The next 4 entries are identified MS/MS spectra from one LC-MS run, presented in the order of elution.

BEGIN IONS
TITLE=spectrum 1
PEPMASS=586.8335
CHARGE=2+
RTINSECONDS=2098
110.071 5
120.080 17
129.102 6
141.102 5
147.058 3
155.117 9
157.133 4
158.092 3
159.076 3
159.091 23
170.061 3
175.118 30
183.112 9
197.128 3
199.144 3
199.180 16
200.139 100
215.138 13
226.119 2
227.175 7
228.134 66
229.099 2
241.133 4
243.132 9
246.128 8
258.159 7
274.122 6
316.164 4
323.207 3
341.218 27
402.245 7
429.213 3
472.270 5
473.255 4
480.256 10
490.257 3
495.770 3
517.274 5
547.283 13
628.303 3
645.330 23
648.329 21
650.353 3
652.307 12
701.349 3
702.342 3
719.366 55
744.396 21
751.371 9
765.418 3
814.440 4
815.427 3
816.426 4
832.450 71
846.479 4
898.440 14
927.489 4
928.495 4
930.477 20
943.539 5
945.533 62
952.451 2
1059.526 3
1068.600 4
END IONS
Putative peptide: NIIIATGSLDR (prob. 99%)
Precursor error: -3.1 ppm
Measured neutral mass: 1171.652 Da
Ions assigned: {"y(1)-17": 158.092, "int. TG": 159.076, "y(1)": 175.118, "int. II-28": 199.180, "a(2)": 200.139, "int. II": 227.175, "b(2)": 228.134, "b(3)-18": 323.207, "b(3)": 341.218, "y(4)": 490.257, "y(5)": 547.283, "y(6)": 648.329, "y(7)-18": 701.349, "y(7)-17": 702.342, "y(7)": 719.366, "y(8)-18": 814.440, "y(8)-17": 815.427, "y(8)": 832.450, "y(9)": 945.533}

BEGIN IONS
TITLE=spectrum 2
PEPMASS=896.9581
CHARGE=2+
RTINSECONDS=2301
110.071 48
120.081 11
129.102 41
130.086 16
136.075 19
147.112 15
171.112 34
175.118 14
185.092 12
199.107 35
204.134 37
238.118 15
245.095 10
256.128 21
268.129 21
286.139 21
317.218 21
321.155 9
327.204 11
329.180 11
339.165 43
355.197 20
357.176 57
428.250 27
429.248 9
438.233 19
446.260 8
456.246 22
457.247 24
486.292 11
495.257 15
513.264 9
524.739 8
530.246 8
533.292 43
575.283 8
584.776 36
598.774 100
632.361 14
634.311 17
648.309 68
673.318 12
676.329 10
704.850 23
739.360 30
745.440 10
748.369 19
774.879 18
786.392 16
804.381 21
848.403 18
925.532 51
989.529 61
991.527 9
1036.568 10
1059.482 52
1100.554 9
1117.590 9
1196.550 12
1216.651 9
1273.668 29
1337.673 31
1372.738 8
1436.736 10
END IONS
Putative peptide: TPSAVGYQPM[Oxidation]LVSEIGK (prob. 99%)
Precursor error: -3.4 ppm
Measured neutral mass: 1791.902 Da
Ions assigned: {"y(1)-18": 129.102, "y(1)-17": 130.086, "immonium Y": 136.075, "y(1)": 147.112, "a(2)": 171.112, "int. PS": 185.092, "b(2)": 199.107, "y(2)": 204.134, "int. PSA-18": 238.118, "int. PM[Oxidation]": 245.095, "int. PSA": 256.128, "b(3)-18": 268.129, "b(3)": 286.139, "y(3)": 317.218, "a(4)": 329.180, "b(4)-18": 339.165, "int. PSAV": 355.197, "b(4)": 357.176, "y(4)-18": 428.250, "b(5)-18": 438.233, "y(4)": 446.260, "b(5)": 456.246, "int. PM[Oxidation]LV": 457.247, "b(6)-18": 495.257, "b(6)": 513.264, "y(5)": 533.292, "int. PSAVGY": 575.283, "y(6)": 632.361, "int. PM[Oxidation]LVSE": 673.318, "b(7)": 676.329, "y(7)": 745.440, "b(8)": 804.381, "y(9)-64": 925.532, "y(9)": 989.529, "y(10)-17": 1100.554, "y(10)": 1117.590, "y(11)-64": 1216.651, "y(12)-64": 1273.668, "y(12)": 1337.673, "y(13)-64": 1372.738, "y(13)": 1436.736}

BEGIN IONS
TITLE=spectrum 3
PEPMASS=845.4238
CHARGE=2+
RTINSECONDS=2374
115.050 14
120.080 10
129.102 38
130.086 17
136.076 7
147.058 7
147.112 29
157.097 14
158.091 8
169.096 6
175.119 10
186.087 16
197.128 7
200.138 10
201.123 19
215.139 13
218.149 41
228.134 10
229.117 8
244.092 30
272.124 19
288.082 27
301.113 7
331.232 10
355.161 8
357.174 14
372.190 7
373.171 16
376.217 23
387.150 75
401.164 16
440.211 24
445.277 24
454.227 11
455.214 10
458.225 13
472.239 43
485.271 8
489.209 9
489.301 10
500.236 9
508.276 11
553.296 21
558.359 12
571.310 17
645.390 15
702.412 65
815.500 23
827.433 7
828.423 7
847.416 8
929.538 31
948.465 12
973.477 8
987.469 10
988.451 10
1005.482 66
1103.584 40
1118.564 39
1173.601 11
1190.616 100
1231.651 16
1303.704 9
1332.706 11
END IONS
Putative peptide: VGDDISC[+71.0371]NLGSLNIAK (prob. 90%)
Measured neutral mass: 1688.833 Da
Ions assigned: {"a(2)": 129.102, "y(1)-17": 130.086, "y(1)": 147.112, "b(2)": 157.097, "y(2)-18": 200.138, "y(2)-17": 201.123, "y(2)": 218.149, "int. NL": 228.134, "int. DI": 229.117, "b(3)": 272.124, "int. GDD": 288.082, "y(3)": 331.232, "b(4)": 387.150, "int. GDDI": 401.164, "y(4)": 445.277, "a(5)": 472.239, "int. ISC[+71.0371]N": 489.209, "b(5)": 500.236, "y(5)": 558.359, "y(6)": 645.390, "y(7)": 702.412, "y(8)": 815.500, "y(9)": 929.538, "y(10)": 1103.584, "y(11)": 1190.616, "y(12)": 1303.704}

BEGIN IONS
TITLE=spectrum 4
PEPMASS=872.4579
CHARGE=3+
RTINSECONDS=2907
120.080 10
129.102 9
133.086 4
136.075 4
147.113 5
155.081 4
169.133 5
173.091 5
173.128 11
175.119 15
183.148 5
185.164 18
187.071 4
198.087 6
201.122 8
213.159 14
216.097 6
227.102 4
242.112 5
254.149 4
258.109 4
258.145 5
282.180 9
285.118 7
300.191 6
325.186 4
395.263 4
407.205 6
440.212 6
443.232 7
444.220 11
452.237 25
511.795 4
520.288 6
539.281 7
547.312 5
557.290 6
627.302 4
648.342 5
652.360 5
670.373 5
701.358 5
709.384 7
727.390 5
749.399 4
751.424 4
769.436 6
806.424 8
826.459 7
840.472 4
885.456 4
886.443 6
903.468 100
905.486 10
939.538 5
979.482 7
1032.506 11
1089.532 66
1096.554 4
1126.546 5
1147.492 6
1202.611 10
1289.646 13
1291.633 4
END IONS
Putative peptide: IVSIGEAVGITASQSIGEPGTQLTMR (prob. 99%)
Precursor error: -4.5 ppm
Measured neutral mass: 2614.352 Da
Ions assigned: {"int. PG": 155.081, "int. TA": 173.091, "int. SI-28": 173.128, "y(1)": 175.119, "a(2)": 185.164, "int. GE": 187.071, "int. SQ-18": 198.087, "int. SI": 201.122, "b(2)": 213.159, "int. SQ": 216.097, "int. EP": 227.102, "int. GEA": 258.109, "int. SIG": 258.145, "b(3)-18": 282.180, "b(3)": 300.191, "b(4)-18": 395.263, "y(3)": 407.205, "y(8)-18(2+)": 443.232, "y(8)(2+)": 452.237, "y(4)": 520.288, "y(5)": 648.342, "b(7)-18": 652.360, "b(7)": 670.373, "y(6)": 749.399, "b(8)-18": 751.424, "b(8)": 769.436, "y(7)": 806.424, "b(9)": 826.459, "y(8)-18": 885.456, "y(8)-17": 886.443, "y(8)": 903.468, "b(10)": 939.538, "y(9)": 1032.506, "y(10)": 1089.532, "y(11)": 1202.611, "y(12)": 1289.646}

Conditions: Cleaved with trypsin. Setup: Orbitrap Exploris 480, HCD.